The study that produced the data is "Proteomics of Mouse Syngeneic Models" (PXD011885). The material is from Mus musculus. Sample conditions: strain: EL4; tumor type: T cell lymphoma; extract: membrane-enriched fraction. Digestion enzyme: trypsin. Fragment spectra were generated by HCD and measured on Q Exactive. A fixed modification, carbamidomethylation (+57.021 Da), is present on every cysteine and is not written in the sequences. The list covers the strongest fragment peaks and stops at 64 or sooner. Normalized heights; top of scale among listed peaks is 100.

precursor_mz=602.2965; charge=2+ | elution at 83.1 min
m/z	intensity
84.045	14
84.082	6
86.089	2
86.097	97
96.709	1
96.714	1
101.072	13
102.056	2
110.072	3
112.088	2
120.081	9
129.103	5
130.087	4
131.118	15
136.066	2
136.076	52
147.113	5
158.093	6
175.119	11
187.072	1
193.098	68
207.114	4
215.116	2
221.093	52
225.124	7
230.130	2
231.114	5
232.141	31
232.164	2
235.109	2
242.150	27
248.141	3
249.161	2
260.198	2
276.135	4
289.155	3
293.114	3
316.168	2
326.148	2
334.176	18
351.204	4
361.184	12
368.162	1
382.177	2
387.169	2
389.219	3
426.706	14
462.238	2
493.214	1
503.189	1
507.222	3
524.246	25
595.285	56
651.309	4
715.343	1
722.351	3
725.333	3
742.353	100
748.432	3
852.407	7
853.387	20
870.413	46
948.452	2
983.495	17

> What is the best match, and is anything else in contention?
  GYLQFAYEGR (prob. 99%)

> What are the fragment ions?
84.05 is Imm-E-H2O | 86.10 is Imm-L/I | 101.07 is Imm-Q | 102.06 is Imm-E | 112.09 is Imm-R-NH3 | 120.08 is Imm-F | 136.08 is Imm-Y | 158.09 is y1-NH3 | 175.12 is y1 | 187.07 is int EG | 193.10 is a2 | 207.11 is int AY-CO | 215.12 is y2-NH3 | 221.09 is b2 | 232.14 is y2 | 235.11 is int AY | 242.15 is int LQ | 248.14 is int QF-CO | 276.14 is int QF | 293.11 is int YE | 316.17 is b3-H2O | 334.18 is b3 | 361.18 is y3 | 382.18 is int FAY | 389.22 is int LQF | 426.71 is y7-H2O++ | 462.24 is b4 | 507.22 is y4-NH3 | 524.25 is y4 | 595.29 is y5 | 725.33 is y6-NH3 | 742.35 is y6 | 852.41 is y7-H2O | 853.39 is y7-NH3 | 870.41 is y7 | 983.50 is y8

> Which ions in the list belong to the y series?
y1, y2, y3, y4, y5, y6, y7 and y8.

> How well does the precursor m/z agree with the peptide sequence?
Error +5.3 ppm vs. calculated m/z 602.2933.

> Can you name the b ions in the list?
b2, b3 and b4.

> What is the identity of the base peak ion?
m/z 742.353 is identified as y6, representing the last 6 residues (FAYEGR), charge 1+.